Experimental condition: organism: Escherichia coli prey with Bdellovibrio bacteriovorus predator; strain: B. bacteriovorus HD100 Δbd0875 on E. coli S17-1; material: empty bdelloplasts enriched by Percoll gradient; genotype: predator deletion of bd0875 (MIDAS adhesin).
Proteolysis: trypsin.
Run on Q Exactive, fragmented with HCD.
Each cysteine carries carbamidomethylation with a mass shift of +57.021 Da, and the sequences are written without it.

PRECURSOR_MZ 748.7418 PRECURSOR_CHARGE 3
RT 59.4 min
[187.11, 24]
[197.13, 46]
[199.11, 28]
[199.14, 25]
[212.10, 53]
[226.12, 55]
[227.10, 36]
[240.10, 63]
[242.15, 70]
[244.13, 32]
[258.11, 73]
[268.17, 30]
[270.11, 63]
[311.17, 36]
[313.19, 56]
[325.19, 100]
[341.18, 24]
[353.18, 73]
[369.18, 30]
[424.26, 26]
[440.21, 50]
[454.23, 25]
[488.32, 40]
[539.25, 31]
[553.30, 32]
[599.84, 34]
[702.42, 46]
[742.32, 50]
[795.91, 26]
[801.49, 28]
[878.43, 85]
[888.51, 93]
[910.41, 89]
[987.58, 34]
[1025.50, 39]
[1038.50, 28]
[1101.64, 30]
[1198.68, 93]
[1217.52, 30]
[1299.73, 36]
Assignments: y7 = 742.32, y9 +PA = 910.41, y10 +K = 1038.50, y16++ = 795.91, b3 +GVS = 244.13, b3-H2O = 226.12, b4-H2O = 325.19, b5-H2O = 424.26, internal-EGA-H2O = 240.10, internal-EGA = 258.11, internal-LPG = 268.17, internal-PGD = 270.11, internal-PGDV = 369.18, internal-PGDVA = 440.21
Possible sequences:
- GVSVVVLPGDVALKPAPEGATMH - tentative
Measured neutral mass: 2243.204 Da